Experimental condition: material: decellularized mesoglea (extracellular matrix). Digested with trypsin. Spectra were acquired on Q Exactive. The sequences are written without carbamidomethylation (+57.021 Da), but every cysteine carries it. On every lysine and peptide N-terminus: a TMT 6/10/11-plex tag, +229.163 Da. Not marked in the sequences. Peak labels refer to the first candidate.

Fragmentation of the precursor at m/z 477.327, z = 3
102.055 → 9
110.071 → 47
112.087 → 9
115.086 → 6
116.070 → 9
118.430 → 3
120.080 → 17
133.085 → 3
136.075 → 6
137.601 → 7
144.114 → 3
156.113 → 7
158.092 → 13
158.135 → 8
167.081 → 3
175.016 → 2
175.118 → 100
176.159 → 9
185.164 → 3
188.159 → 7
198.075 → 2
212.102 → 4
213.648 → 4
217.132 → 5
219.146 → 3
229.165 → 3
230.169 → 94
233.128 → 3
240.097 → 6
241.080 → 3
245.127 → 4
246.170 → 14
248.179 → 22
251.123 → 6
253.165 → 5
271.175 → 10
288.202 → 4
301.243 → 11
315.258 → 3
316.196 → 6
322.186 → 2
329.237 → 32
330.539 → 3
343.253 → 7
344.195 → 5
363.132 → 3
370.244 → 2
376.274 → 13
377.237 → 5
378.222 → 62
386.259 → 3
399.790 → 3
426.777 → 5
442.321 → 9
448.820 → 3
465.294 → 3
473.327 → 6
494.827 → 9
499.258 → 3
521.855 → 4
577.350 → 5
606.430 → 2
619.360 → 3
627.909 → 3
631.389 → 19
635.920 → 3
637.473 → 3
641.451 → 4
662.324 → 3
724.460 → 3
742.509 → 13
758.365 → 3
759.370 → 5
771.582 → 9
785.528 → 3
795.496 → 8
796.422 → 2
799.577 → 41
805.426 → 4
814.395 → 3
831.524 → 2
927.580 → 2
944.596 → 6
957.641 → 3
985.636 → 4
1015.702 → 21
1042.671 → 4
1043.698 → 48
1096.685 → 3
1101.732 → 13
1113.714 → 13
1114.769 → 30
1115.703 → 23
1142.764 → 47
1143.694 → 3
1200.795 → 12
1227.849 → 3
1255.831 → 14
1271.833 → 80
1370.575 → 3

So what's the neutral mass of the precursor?
1428.959 Da [(m/z − 1.00728) × 3].

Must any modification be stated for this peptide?
No.

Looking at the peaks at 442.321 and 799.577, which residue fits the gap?
That is a gap of 357.256, so it matches lysine (K) with a TMT 6/10/11-plex tag (residue mass 357.258).

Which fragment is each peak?
175.12 [y1 +R], 288.20 [y2 +L], 631.39 [y5 +PFV], 316.20 [y5 2+], 494.83 [y6 2+ +K], 1101.73 [y7 +I], 329.24 [b1 +V], 442.32 [b2 +I], 799.58 [b3 +K], 448.82 [b4 2+ +P], 1043.70 [b5 +F], 1142.76 [b6 +V], 158.09 [y1-NH3], 271.18 [y2-NH3], 370.24 [y3-NH3], 301.24 [a1], 771.58 [a3], 1015.70 [a5], 1114.77 [a6], 344.20 [PFV internal], 112.09 [immonium R-NH3], 120.08 [immonium F], 230.17 [whole tag]

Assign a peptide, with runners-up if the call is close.
VIKPFVLR [99%]

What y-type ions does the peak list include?
y1, y2, y5, y6 and y7.

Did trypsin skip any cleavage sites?
It has none.

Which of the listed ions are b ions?
b1, b2, b3, b4, b5 and b6.